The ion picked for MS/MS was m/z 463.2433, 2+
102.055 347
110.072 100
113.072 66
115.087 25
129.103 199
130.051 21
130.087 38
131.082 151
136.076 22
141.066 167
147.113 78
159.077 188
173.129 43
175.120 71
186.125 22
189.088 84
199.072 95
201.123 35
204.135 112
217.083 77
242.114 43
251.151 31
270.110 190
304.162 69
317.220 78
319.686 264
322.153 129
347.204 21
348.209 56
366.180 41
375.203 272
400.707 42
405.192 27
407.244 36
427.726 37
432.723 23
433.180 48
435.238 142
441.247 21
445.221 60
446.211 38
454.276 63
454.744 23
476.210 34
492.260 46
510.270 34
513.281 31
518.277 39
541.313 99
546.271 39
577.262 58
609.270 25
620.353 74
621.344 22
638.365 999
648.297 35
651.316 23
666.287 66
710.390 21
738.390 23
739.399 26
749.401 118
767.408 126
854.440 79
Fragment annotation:
y1 +K	147.113
y2 +G	204.135
y3 +I	317.220
y4 +H	454.276
y5 +S	541.313
y6 +P	638.365
y6^2+	319.686
y7 +E	767.408
y8 +S	854.440
y8^2+	427.726
b2 +AS	159.077
b6	609.270
y1-H2O	129.103
y1-NH3	130.087
y2-H2O	186.125
y6-H2O	620.353
y6-NH3	621.344
y7-H2O	749.401
y7-H2O^2+	375.203
b2-H2O	141.066
b3-H2O	270.110
a2	131.082
internal SE-CO	189.088
internal SE-H2O	199.072
internal SE	217.083
internal HI	251.151
internal PSH	322.153
internal PSHI	435.238
internal PSHIG	492.260
immonium E	102.055
immonium H	110.072
Rank 1: ASEPSHIGK
P(correct): 99%
Mods: none
Formula: C39H64N12O14
Calculated mass: 924.4665 Da
Mass error: +6.0 ppm
Intensity explained: 78%
Bond coverage: 8 of 8
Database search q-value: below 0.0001
From protein: Potassium uptake protein, TrkA family (DVU_1606, Q72BM9)
Position in protein: 225-233
Species: Nitratidesulfovibrio vulgaris
Neutral mass: 924.472 Da
Order not fixed by the main ion series: none

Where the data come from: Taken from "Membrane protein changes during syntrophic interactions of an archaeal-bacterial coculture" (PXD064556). Organisms in this study: Nitratidesulfovibrio vulgaris str. Hildenborough and Methanococcus maripaludis S2. Sample details: material: whole cells; medium: CCMA medium, anaerobic, 37 °C; time: stationary phase. enzyme=trypsin. Which instrument and fragmentation? Orbitrap Exploris 480 and HCD.